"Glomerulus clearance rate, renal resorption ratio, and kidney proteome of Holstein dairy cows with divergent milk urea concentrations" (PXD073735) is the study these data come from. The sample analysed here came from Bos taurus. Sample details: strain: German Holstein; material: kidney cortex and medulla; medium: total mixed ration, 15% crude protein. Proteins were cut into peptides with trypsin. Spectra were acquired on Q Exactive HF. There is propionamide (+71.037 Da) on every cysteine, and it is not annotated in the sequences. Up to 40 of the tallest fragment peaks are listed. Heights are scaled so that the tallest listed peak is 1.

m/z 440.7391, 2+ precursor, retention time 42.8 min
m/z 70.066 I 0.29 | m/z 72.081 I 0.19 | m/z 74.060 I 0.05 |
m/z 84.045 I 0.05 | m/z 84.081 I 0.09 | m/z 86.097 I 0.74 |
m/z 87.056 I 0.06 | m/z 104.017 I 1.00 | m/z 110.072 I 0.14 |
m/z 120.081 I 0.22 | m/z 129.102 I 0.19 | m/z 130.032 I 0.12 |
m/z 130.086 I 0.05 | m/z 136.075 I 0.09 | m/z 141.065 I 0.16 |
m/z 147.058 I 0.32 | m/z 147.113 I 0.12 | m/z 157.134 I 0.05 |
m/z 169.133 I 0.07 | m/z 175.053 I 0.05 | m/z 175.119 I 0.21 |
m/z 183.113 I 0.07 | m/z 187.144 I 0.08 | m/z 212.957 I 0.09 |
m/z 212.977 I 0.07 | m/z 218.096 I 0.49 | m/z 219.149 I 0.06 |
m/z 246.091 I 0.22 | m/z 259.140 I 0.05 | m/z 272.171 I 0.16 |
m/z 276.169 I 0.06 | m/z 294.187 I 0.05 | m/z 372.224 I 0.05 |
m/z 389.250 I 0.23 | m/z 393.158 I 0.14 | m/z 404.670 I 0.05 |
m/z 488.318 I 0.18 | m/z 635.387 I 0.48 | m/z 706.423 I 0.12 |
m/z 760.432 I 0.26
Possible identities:
1. CAFVLTR 99%
Chemical formula: C39H65N11O10S; Matched intensity: 52%; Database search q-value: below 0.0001; Observed mass: 879.464 Da; Stretches of unproven order: none
Fragment annotation: immonium V at 72.081, immonium T at 74.060, immonium L/I at 86.097, immonium F at 120.081, a1 at 147.058, y1 at 175.119, a2 at 218.096, b2 at 246.091, y2-17 at 259.140, y2 at 276.169, y3-17 at 372.224, y3 at 389.250, b3 at 393.158, y4 at 488.318, y5 at 635.387, y6 at 706.423